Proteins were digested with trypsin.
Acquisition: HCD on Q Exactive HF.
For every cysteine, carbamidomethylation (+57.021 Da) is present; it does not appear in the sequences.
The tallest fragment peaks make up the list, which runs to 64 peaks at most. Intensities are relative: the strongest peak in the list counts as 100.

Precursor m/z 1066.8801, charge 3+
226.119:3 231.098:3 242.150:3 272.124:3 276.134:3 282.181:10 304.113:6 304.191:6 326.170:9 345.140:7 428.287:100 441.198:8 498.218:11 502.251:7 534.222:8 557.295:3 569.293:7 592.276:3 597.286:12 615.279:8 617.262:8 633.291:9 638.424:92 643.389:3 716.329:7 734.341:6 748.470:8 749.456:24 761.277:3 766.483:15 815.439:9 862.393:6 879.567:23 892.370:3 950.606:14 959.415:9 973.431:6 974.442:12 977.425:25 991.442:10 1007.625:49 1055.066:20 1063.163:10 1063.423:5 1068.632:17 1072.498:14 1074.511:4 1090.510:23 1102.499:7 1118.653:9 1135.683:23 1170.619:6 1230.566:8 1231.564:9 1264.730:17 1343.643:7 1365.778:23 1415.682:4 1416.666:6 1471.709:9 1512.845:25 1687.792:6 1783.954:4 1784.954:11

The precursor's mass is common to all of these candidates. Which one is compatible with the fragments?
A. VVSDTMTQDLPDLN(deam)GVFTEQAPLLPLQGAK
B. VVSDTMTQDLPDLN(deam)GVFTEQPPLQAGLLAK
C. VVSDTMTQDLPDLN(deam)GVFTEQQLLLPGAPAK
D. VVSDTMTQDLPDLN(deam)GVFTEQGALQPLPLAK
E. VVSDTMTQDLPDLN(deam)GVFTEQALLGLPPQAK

D (VVSDTMTQDLPDLN(deam)GVFTEQGALQPLPLAK). Matching the b and y ions to the spectrum gives 14 for A, 14 for B, 16 for C, 19 for D and 14 for E.

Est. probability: 95%
Peak identities: 226.119 -> int. QP, 231.098 -> int. TE, 242.150 -> int. LQ, 272.124 -> int. N(deam)GV, 282.181 -> int. PLA, 304.113 -> int. SDT, 326.170 -> int. DLP, 345.140 -> int. TQD, 428.287 -> y4, 441.198 -> int. DLPD, 498.218 -> int. PDLN(deam)G, 502.251 -> b5, 597.286 -> int. PDLN(deam)GV, 615.279 -> b6-18, 633.291 -> b6, 638.424 -> y6, 716.329 -> b7-18, 734.341 -> b7, 749.456 -> y7-17, 766.483 -> y7, 862.393 -> b8, 879.567 -> y8, 950.606 -> y9, 959.415 -> b9-18, 977.425 -> b9, 1007.625 -> y10, 1055.066 -> y20(2+), 1072.498 -> b10-18, 1090.510 -> b10, 1118.653 -> y11-17, 1135.683 -> y11, 1264.730 -> y12, 1365.778 -> y13, 1415.682 -> b13, 1512.845 -> y14, 1783.954 -> y17